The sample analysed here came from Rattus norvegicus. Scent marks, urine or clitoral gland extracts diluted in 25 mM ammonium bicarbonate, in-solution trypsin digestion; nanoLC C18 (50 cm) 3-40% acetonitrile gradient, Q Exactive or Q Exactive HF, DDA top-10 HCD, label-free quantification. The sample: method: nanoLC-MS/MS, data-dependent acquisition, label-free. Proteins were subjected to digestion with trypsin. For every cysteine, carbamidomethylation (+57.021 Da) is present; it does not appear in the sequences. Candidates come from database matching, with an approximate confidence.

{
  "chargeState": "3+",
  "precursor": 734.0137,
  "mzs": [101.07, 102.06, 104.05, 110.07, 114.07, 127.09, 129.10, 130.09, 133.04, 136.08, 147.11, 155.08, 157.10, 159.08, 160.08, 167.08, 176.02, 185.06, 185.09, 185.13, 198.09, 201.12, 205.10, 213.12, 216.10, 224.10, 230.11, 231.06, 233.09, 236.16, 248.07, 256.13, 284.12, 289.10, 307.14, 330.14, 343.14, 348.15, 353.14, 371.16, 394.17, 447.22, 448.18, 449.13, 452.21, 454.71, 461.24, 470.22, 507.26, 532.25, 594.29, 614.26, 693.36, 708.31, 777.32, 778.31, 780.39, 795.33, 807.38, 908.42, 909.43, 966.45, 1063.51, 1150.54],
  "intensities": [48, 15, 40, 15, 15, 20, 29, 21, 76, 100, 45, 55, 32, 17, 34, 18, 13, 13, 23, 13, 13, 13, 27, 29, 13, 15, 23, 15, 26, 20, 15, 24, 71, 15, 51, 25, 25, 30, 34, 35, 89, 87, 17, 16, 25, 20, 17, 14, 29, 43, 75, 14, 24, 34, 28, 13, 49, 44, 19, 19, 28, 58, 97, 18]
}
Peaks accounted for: 147.11 [y1 +K] | 307.14 [y2 +C] | 394.17 [y3 +S] | 507.26 [y4 +I] | 594.29 [y5 +S] | 693.36 [y6 +V] | 780.39 [y7 +S] | 909.43 [y8 +E] | 966.45 [y9 +G] | 1063.51 [y10 +P] | 532.25 [y10++] | 1150.54 [y11 +S] | 233.09 [b2 +MT] | 448.18 [b4 +QS] | 795.33 [b7 +PSY] | 908.42 [b8 +L] | 129.10 [y1-H2O] | 130.09 [y1-NH3] | 343.14 [b3-H2O] | 614.26 [b6-H2O] | 777.32 [b7-H2O] | 205.10 [a2] | 127.09 [int PG-CO] | 155.08 [int PG] | 157.10 [int SP-CO] | 159.08 [int AS] | 167.08 [int SP-H2O] | 185.09 [int SP] | 185.13 [int LA] | 198.09 [int QS-H2O] | 201.12 [int SI] | 216.10 [int QS] | 230.11 [int TQ] | 248.07 [int SC] | 256.13 [int ASP] | 284.12 [int PGE] | 330.14 [int PSY-H2O] | 348.15 [int PSY] | 371.16 [int SPGE] | 461.24 [int PSYL] | 470.22 [int PGESV] | 101.07 [imm Q] | 102.06 [imm E] | 104.05 [imm M] | 133.04 [imm C(cam)] | 136.08 [imm Y]
Match: MTQSPSYLAASPGESVSISCK, 0.99
Molecular formula: C92H150N24O34S2; Precursor error: +0.2 ppm; Neutral mass: 2199.019 Da; Peptide ends: one end was not made by the enzyme; Residues the ladder does not order: M1-T2, Q3-S4, P5-Y7